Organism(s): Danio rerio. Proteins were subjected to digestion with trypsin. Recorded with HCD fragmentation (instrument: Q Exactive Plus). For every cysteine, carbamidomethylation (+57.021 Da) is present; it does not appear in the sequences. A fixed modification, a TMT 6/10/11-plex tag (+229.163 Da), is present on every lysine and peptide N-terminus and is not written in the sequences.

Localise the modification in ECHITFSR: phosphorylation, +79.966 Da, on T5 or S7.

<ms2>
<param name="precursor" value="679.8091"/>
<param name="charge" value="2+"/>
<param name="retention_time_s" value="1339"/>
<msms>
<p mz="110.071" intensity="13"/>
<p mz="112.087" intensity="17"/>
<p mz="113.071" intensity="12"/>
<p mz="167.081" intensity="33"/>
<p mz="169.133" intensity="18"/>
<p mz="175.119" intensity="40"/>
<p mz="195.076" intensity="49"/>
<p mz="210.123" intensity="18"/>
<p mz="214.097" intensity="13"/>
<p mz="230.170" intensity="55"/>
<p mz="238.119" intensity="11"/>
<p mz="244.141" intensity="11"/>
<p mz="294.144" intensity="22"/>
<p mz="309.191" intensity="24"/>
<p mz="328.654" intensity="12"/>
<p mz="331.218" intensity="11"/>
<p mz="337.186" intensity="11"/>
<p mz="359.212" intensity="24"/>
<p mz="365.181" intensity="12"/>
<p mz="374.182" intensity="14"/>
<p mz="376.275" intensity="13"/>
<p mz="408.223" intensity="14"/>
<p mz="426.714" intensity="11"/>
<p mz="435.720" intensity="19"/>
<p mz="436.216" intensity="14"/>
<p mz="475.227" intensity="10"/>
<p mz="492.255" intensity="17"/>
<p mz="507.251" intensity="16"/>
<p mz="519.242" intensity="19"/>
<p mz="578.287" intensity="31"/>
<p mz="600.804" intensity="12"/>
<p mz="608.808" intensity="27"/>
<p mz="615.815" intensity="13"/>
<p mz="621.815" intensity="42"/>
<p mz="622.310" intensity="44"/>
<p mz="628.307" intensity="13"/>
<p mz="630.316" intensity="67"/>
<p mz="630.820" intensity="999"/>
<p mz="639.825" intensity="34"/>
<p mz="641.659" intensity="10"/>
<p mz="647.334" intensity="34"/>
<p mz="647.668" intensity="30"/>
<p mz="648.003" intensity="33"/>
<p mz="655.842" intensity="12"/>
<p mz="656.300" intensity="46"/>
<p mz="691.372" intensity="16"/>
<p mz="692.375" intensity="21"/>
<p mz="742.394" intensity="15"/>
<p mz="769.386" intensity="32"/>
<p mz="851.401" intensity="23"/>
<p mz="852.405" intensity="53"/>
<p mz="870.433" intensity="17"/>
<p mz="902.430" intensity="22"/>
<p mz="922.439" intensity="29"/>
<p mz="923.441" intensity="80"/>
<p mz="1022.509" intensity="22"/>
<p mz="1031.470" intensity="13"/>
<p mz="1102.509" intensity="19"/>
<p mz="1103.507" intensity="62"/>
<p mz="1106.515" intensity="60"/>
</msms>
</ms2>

It is on S7, making the peptide ECHITFS[Phospho]R. The signal assigned to b5++ at 435.720 and b5 at 870.433 is compatible with S7 and not with T5.

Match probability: 0.98
Fragment annotation: 110.07 (immonium H), 112.09 (immonium R-NH3), 175.12 (y1), 230.17 (tag ion), 244.14 (y2-H3PO4), 331.22 (a1), 359.21 (b1), 426.71 (b5-H2O++), 435.72 (b5++), 492.26 (y4-H3PO4), 519.24 (b2), 628.31 (a3), 630.82 (prec-H3PO4++), 656.30 (b3), 742.39 (y6-H3PO4), 769.39 (b4), 870.43 (b5), 902.43 (y7-H3PO4)